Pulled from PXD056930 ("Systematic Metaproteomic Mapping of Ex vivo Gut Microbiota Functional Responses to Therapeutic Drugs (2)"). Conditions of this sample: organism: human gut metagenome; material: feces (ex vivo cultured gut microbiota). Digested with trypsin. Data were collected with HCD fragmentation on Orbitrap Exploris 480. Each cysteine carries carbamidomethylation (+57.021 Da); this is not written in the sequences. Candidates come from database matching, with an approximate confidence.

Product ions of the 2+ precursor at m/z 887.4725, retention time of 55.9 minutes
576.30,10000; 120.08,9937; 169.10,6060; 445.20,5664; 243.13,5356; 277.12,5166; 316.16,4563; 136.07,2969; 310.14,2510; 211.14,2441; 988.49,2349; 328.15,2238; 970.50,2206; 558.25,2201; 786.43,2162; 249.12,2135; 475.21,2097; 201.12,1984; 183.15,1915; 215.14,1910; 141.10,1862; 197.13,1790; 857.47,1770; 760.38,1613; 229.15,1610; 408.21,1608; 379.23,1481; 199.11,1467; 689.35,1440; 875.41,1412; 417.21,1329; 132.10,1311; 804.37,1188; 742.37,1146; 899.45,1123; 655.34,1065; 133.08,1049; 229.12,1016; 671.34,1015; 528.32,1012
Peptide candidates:
* DLPTEFTLAPLPAFEL	90%
Molecular formula: C85H128N16O25 | Theoretical neutral mass: 1772.9237 Da | Cleavages seen: 7 of 15 | Neutral mass: 1772.930 Da | Cleavage: one end was not made by the enzyme
Labelled peaks:
576.30,10000 (y5); 120.08,9937 (imm(F)); 169.10,6060 (int. AP); 445.20,5664 (int. PAFE); 243.13,5356 (y2-18); 277.12,5166 (int. EF); 316.16,4563 (int. PAF); 136.07,2969 (n/a); 310.14,2510 (int. PTE-18); 211.14,2441 (int. LP); 988.49,2349 (b9); 328.15,2238 (int. PTE); 970.50,2206 (n/a); 558.25,2201 (n/a); 786.43,2162 (y7); 249.12,2135 (int. FT); 475.21,2097 (int. PTEF); 201.12,1984 (a2); 183.15,1915 (int. LP-28); 215.14,1910 (int. TL); 141.10,1862 (int. AP-28); 197.13,1790 (int. TL-18); 857.47,1770 (y8); 760.38,1613 (n/a); 229.15,1610 (n/a); 408.21,1608 (y3); 379.23,1481 (int. APLP); 199.11,1467 (int. PT); 689.35,1440 (int. PTEFTL); 875.41,1412 (n/a); 417.21,1329 (n/a); 132.10,1311 (y1); 804.37,1188 (b7); 742.37,1146 (n/a); 899.45,1123 (b8-18); 655.34,1065 (int. PLPAFE); 133.08,1049 (n/a); 229.12,1016 (b2); 671.34,1015 (n/a); 528.32,1012 (n/a)